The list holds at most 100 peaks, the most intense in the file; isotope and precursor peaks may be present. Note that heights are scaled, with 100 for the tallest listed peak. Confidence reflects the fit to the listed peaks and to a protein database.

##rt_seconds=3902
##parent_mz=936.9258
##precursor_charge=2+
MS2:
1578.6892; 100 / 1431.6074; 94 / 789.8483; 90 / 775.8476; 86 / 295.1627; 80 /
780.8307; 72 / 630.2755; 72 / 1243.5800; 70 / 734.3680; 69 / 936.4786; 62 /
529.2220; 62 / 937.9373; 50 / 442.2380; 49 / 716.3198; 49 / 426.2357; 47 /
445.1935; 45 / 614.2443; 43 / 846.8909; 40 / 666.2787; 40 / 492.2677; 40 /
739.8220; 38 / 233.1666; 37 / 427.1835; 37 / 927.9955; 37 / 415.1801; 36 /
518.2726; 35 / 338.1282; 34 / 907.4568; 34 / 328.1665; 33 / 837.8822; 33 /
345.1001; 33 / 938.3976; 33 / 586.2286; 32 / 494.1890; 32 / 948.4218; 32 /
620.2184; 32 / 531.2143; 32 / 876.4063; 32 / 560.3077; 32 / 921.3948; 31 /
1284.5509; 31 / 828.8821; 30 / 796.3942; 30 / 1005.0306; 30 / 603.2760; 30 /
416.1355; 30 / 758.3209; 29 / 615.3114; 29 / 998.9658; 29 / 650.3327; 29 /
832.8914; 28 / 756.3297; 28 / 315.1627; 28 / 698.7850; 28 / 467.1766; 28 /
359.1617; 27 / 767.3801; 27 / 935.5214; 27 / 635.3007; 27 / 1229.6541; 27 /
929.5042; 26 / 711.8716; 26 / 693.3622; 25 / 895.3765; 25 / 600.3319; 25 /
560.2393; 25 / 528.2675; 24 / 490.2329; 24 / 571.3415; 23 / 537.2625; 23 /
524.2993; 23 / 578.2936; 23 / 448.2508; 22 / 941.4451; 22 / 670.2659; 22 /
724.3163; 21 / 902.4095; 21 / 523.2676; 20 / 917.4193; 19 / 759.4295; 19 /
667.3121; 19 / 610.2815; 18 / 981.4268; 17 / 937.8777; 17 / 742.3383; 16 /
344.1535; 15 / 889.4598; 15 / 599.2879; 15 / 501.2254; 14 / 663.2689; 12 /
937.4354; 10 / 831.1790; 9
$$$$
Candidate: ANDDLTPEHYQFFLY, probability 65%; another sequence or form, probability 35%
Fragment ions: 295.16: y2, 416.14: b4, 442.24: y3, 445.19: internal-DDLT, 529.22: b5, 630.28: b6, 716.32: b12++, 780.83: b13-H2O++, 789.85: b13++, 837.88: b14-NH3++, 1243.58: y9, 1284.55: b11, 1431.61: b12, 1578.69: b13

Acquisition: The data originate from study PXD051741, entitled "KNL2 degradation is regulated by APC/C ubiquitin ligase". The specimen is from Arabidopsis thaliana. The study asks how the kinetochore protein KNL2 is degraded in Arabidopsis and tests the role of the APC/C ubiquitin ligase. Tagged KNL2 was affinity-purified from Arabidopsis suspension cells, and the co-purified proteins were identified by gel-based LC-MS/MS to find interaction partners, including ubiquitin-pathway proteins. Recorded for this sample: extract: IgG bead affinity purification, in-gel tryptic digest. Enzyme used for proteolysis: trypsin. Run on maXis.